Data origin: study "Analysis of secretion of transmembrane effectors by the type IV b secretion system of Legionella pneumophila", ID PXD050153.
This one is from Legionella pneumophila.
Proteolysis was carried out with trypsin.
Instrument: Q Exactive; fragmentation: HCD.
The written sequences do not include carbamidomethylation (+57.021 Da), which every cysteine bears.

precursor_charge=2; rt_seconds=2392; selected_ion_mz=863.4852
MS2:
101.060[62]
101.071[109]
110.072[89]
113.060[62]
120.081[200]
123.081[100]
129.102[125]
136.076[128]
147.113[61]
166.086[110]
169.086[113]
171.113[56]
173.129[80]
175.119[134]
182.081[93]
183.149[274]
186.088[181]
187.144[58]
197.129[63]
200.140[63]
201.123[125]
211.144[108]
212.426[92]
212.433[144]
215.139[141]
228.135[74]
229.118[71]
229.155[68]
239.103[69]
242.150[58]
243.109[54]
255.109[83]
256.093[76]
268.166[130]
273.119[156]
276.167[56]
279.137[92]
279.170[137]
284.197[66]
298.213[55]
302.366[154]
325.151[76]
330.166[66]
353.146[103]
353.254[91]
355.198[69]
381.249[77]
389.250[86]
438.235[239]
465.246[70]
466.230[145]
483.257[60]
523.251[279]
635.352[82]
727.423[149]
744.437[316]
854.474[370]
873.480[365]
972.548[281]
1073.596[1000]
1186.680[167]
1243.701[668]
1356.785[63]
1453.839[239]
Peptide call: QGSPIGITVEGANILTR (90%)
Chemical formula: C74H128N22O25
Calculated monoisotopic mass: 1724.9421 Da
Precursor error: +8.0 ppm
Backbone bonds with an ion: 12 of 16
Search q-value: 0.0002
Measured neutral mass: 1724.956 Da
Peaks accounted for: 1073.596 y10; 1243.701 y12; 854.474 parent-H2O 2+; 873.480 y8; 744.437 y7; 972.548 y9; 523.251 b6-NH3; 183.149 int PI-CO; 1453.839 y14; 186.088 b2; 1186.680 y11; 273.119 b3; 727.423 y14 2+; 466.230 b5-NH3; 215.139 int IT; 175.119 y1; 268.166 int PIG; 201.123 int TV; 101.071 a1; 211.144 int PI; 353.146 b4-NH3; 389.250 y3; 255.109 b3-H2O; 635.352 b7-H2O; 173.129 int TV-CO; 381.249 int PIGI; 256.093 b3-NH3; 228.135 int NI; 229.118 int VE; 465.246 b5-H2O; 355.198 int GSPI; 284.197 int IGI; 330.166 int TVE; 1356.785 y13; 200.140 int NI-CO; 197.129 int IT-H2O; 483.257 b5; 187.144 int IT-CO; 171.113 int IG; 276.167 y2; 243.109 int GAN